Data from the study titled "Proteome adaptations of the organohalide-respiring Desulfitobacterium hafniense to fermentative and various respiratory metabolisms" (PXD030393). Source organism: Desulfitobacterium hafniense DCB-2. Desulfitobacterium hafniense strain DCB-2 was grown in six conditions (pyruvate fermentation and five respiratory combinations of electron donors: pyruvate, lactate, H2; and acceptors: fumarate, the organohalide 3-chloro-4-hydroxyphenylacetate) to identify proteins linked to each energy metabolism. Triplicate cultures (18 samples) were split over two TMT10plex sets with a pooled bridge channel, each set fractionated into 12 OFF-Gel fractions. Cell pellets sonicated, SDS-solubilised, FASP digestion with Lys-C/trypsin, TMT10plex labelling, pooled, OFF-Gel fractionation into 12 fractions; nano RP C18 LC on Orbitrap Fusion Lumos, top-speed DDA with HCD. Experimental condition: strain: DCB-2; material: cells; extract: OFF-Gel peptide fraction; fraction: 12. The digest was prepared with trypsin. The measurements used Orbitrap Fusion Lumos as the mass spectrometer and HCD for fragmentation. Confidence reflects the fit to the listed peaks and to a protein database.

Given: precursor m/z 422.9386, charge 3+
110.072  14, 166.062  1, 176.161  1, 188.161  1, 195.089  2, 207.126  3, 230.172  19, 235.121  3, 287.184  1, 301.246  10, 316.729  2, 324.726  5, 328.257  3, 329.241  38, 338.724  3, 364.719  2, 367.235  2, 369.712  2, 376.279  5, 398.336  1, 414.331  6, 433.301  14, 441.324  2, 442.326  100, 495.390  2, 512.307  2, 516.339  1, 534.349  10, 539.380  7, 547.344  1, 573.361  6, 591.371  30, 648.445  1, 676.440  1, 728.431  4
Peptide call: [TMT6plex]-VLPHGTGK[TMT6plex]
Estimated confidence: high
Mods: a TMT 6/10/11-plex tag on the N-terminus and a TMT 6/10/11-plex tag on K8
Theoretical neutral mass: 1265.7862 Da
Mass error: +6.2 ppm
Explained intensity: 93%
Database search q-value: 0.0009
Protein: Large ribosomal subunit protein uL1 (rplA, B8G1V1)
Protein positions: 64-71
Species: Desulfitobacterium hafniense
Precursor neutral mass: 1265.794 Da
Termini: one end was not made by the enzyme
Residues whose order the peaks leave open: none
Identified fragments:
110.072	imm. H
195.089	HG internal
207.126	PH-28 internal
230.172	whole tag
235.121	PH internal
287.184	y4-18(2+)
301.246	a1
329.241	b1
338.724	b4(2+)
364.719	y5(2+)
367.235	b5(2+)
376.279	y1
414.331	a2
433.301	y2
442.326	b2
516.339	y3-18
534.349	y3
539.380	b3
573.361	y4-18
591.371	y4
648.445	a4
676.440	b4
728.431	y5